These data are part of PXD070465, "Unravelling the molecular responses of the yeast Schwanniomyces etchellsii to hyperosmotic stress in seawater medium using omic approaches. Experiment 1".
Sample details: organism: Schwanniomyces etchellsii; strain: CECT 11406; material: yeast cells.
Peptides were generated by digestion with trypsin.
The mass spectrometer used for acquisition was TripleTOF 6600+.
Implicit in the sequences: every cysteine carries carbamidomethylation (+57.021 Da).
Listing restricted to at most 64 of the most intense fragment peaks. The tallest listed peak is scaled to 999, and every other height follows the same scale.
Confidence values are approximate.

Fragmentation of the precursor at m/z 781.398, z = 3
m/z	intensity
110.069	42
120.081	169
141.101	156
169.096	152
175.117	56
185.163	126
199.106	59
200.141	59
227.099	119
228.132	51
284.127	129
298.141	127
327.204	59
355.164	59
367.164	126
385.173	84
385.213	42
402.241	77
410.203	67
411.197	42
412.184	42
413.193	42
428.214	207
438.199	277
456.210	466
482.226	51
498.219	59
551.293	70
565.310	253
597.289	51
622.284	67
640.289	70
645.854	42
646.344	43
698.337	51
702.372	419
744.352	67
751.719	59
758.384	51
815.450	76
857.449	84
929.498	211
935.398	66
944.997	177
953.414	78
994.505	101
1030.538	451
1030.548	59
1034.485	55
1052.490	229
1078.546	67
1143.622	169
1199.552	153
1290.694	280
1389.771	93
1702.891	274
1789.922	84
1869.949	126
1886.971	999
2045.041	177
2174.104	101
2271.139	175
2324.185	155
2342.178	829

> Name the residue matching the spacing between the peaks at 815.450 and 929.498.
Here the gap is 114.048, a match for asparagine (N) with its residue mass of 114.043.

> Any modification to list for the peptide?
No modification to report.

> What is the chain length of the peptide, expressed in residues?
Peptide length = 21 residues.

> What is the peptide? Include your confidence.
APEGTPSPDTVFITNLHYQVR
Probability correct: 0.99

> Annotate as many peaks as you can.
1886.971 (y16+) | 2342.178 (parent+) | 456.210 (b5+) | 1030.538 (y8+) | 702.372 (y5+) | 1290.694 (y10+) | 438.199 (b5-H2O+) | 1702.891 (y14+) | 565.310 (y4+) | 1052.490 (b11+) | 929.498 (y7+) | 428.214 (a5+) | 2045.041 (y18+) | 2271.139 (y20+) | 1143.622 (y9+) | 120.081 (F immonium) | 141.101 (a2+) | 1199.552 (b12+) | 169.096 (b2+) | 298.141 (b3+) | 1869.949 (y16-NH3+) | 994.505 (y17++) | 2174.104 (y19+) | 1389.771 (y11+) | 385.173 (internal-PEGT) | 1789.922 (y15+) | 953.414 (b10+) | 402.241 (y3+) | 815.450 (y6+) | 640.289 (b7+) | 622.284 (b7-H2O+) | 1078.546 (y19-H2O++) | 935.398 (b10-H2O+) | 199.106 (internal-TP) | 355.164 (b4+) | 498.219 (internal-PSPDT) | 175.117 (y1+) | 1034.485 (b11-H2O+) | 597.289 (internal-PSPDTV) | 228.132 (internal-NL) | 482.226 (internal-PEGTP) | 385.213 (y3-NH3+) | 110.069 (H immonium) | 645.854 (y10++)